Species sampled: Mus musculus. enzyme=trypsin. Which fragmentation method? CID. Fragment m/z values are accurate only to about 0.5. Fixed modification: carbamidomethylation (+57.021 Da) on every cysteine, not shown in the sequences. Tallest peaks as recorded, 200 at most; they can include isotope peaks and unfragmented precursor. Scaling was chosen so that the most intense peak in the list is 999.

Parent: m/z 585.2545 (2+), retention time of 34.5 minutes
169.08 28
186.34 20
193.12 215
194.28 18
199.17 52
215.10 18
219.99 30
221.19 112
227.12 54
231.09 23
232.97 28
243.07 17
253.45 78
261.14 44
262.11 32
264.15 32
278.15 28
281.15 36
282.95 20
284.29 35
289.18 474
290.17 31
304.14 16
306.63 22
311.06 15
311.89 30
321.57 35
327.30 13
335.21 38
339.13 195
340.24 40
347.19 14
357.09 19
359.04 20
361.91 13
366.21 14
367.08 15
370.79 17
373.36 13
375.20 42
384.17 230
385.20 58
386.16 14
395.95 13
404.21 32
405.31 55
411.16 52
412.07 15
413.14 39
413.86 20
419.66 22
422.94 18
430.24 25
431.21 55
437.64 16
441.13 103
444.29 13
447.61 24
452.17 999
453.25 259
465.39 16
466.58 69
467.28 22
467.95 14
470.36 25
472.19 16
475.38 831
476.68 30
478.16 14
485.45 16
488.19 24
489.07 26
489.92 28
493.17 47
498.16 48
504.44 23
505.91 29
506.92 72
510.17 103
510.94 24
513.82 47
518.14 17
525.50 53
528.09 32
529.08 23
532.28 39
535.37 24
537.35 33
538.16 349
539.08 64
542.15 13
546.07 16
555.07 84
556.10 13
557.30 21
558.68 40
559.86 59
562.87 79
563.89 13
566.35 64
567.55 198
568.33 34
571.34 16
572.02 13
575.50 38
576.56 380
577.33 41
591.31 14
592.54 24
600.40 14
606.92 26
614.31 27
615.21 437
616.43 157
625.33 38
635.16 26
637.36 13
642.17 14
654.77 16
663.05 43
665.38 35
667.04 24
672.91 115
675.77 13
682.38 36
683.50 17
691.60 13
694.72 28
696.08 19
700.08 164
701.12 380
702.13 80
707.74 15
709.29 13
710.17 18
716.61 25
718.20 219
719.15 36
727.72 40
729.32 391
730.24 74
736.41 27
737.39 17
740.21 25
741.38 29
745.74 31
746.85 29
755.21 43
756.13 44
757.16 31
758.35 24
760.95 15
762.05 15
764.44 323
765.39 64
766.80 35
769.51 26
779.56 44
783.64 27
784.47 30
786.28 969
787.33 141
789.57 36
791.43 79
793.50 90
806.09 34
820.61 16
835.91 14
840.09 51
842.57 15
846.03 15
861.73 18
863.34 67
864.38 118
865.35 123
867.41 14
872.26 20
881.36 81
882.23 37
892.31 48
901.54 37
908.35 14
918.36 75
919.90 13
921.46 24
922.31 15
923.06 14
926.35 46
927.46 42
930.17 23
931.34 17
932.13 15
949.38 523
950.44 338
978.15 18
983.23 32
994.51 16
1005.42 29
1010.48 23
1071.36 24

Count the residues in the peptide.
10 amino acid residues.

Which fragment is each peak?
289.18 (y3), 452.17 (y4), 615.21 (y5), 729.32 (y6), 786.28 (y7), 949.38 (y8), 475.38 (y8²⁺), 221.19 (b2), 384.17 (b3), 441.13 (b4), 555.07 (b5), 718.20 (b6), 881.36 (b7), 538.16 (b5-NH3), 863.34 (b7-H2O), 864.38 (b7-NH3), 193.12 (a2), 413.14 (a4), 576.56 (precursor-H2O²⁺), 385.20 (b3 13C), 453.25 (y4 13C), 539.08 (b5-NH3 13C), 556.10 (b5 13C), 719.15 (b6 13C), 730.24 (y6 13C), 787.33 (y7 13C), 882.23 (b7 13C), 950.44 (y8 13C)

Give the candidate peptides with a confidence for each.
1. GYYGNYYGGR	99%

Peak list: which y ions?
y3, y4, y5, y6, y7 and y8.